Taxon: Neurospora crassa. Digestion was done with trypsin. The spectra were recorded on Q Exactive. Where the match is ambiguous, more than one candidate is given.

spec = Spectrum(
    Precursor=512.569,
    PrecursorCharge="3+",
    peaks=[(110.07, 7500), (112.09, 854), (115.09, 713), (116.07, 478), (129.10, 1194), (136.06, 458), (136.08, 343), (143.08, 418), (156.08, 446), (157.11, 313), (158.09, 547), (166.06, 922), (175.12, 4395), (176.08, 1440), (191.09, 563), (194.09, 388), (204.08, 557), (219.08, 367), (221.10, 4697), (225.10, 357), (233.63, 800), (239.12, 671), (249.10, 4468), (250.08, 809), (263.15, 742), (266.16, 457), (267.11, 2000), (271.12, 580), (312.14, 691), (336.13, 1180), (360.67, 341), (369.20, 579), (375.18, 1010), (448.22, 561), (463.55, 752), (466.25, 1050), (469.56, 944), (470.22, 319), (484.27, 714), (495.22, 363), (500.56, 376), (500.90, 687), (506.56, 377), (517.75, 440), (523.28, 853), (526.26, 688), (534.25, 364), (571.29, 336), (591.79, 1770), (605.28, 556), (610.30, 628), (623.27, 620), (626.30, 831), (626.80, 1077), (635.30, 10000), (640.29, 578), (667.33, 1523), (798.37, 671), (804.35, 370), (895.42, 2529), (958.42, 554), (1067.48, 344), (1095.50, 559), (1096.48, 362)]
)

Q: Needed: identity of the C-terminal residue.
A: Residue: arginine (R).

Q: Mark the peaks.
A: y1 175.12; y3 369.20; y4 466.25; y4++ 233.63; y5 523.28; y6 610.30; y7 667.33; y8 798.37; y9 895.42; y9++ 448.22; y10++ 526.26; y11++ 591.79; y12++ 635.30; y13+++ 469.56; b2 267.11; y1-H2O 157.11; y1-NH3 158.09; y10-NH3++ 517.75; y12-H2O++ 626.30; y12-NH3++ 626.80; b2-H2O 249.10; b3-H2O 336.13; b5-H2O 623.27; b5-H2O++ 312.14; b6-H2O++ 360.67; a2 239.12; precursor-H2O+++ 506.56; internal-SM-CO 191.09; internal-SM 219.08; internal-HS 225.10; internal-SMR 375.18; H immonium 110.07; R-NH3 immonium 112.09

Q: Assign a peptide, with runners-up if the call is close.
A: EHSMRPMGSGPGHR - 99%